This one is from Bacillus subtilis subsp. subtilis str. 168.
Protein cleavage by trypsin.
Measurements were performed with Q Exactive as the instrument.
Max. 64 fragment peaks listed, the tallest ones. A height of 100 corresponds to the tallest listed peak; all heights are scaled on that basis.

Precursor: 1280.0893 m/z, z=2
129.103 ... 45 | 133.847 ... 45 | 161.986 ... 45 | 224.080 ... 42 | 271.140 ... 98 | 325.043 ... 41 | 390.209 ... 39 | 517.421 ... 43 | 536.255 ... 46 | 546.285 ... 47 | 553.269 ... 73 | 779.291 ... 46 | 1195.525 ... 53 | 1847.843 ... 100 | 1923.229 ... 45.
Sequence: GVNFYMPEDVLVADDFSNDANVK - possible
Neutral mass: 2558.164 Da
Interpreted peaks:
129.103: a2
271.140: b3
546.285: y5
1195.525: y11
1847.843: y17